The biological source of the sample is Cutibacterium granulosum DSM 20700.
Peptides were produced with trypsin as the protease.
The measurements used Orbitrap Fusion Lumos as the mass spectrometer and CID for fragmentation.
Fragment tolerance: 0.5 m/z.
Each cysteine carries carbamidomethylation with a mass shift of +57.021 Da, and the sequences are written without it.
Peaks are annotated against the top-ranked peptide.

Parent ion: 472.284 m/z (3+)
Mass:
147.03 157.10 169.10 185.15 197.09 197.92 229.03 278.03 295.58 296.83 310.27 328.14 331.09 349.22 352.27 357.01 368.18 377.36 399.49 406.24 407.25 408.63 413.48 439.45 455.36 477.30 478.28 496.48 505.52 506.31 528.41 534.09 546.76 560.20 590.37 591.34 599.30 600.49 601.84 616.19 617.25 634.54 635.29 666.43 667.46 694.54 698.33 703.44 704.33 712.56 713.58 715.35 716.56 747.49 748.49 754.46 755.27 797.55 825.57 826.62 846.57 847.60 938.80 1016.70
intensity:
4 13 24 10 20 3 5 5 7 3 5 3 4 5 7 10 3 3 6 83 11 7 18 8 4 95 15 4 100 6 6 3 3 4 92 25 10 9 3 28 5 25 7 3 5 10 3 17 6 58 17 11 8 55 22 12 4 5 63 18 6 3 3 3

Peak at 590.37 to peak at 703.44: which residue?
Difference 113.07, in line with leucine or isoleucine (L/I) (residue mass 113.08).

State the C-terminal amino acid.
Lysine, symbol K.

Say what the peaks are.
* 349.22 = y3
* 406.24 = y4
* 477.30 = y5
* 590.37 = y6
* 703.44 = y7
* 352.27 = y7++
* 1016.70 = y10
* 616.19 = y12++
* 185.15 = b2
* 528.41 = b5
* 712.56 = b7
* 357.01 = b7++
* 825.57 = b8
* 413.48 = b8++
* 505.52 = b10++
* 694.54 = b7-H2O
* 157.10 = a2
* 599.30 = b6 or b12++
* 407.25 = y4 isotope
* 478.28 = y5 isotope
* 591.34 = y6 isotope
* 704.33 = y7 isotope
* 713.58 = b7 isotope
* 826.62 = b8 isotope

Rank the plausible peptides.
AILTEALILAGMAK - 0.99

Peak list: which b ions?
b2, b5, b7, b8 and b10.

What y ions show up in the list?
y3, y4, y5, y6, y7, y10 and y12.

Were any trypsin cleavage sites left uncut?
Missed sites: 0.